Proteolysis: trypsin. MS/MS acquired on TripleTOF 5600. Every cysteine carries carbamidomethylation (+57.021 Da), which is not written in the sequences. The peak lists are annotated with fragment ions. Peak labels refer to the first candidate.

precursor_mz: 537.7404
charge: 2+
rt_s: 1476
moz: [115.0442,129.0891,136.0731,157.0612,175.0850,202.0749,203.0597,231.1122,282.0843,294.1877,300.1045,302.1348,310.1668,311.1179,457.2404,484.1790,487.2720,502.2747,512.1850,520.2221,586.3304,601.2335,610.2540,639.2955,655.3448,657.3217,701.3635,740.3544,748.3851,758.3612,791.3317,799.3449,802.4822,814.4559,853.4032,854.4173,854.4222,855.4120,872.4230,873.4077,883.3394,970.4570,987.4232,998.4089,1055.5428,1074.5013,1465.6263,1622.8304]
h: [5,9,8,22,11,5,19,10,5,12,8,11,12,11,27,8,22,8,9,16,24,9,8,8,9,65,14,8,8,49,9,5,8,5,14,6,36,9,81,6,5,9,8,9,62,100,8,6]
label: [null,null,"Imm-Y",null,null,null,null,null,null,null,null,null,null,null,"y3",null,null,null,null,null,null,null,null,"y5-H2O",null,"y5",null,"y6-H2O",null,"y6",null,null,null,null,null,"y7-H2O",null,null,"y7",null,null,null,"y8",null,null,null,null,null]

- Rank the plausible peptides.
  SDNTEAFYK, probability 0.99

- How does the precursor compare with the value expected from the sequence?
  The calculated m/z is 537.7406, so the error is -0.3 ppm.

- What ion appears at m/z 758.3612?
  m/z 758.3612 is y6: the last 6 residues (TEAFYK), charge 1+.

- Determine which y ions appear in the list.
  y3, y5, y6, y7 and y8.

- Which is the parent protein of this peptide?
  DnaJ homolog subfamily C member 3 (Dnajc3, Q91YW3), residues 219 to 227.